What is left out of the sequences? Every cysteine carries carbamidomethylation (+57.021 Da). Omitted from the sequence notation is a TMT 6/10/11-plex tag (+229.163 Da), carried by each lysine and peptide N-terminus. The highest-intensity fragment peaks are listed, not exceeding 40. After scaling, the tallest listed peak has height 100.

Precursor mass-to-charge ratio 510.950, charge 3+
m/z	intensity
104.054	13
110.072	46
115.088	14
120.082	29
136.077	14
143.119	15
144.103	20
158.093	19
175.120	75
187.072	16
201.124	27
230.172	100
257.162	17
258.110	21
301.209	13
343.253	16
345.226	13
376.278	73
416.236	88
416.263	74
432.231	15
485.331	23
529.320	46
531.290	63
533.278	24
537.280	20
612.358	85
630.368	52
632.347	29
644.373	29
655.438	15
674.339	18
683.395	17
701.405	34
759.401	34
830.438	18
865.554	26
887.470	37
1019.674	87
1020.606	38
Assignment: ADLTAADLDAAVR, 99%
Calculated mass: 1529.8252 Da | Bonds covered: 11 of 12 | Protein: Large ribosomal subunit protein uL11 (rplK, Q0K602) | Residues: 115-127 | Species: Cupriavidus necator | Measured neutral mass: 1529.828 Da | Cleavage: one end was not made by the enzyme
Interpreted peaks:
104.054	13	none
110.072	46	none
115.088	14	none
120.082	29	none
136.077	14	none
143.119	15	none
144.103	20	none
158.093	19	y1-NH3
175.120	75	y1
187.072	16	AD internal
201.124	27	none
230.172	100	intact tag
257.162	17	y2-NH3
258.110	21	AAD internal
301.209	13	b1
343.253	16	none
345.226	13	y3
376.278	73	none
416.236	88	b2
416.263	74	y4
432.231	15	none
485.331	23	none
529.320	46	b3
531.290	63	y5
533.278	24	none
537.280	20	none
612.358	85	b4-H2O
630.368	52	b4
632.347	29	none
644.373	29	y6
655.438	15	none
674.339	18	none
683.395	17	b5-H2O
701.405	34	b5
759.401	34	y7
830.438	18	y8
865.554	26	none
887.470	37	b7
1019.674	87	none
1020.606	38	none

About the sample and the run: The analysed material came from Cupriavidus necator H16. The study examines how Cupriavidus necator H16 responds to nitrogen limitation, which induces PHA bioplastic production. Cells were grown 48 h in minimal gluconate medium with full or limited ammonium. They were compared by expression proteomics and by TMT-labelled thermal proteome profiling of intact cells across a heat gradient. Recorded for this sample: strain: H16; material: cells. Digest: trypsin. The peptides were measured on Q Exactive. Peaks come from MaxQuant's processed lists, in which most multiply charged fragments are given as 1+.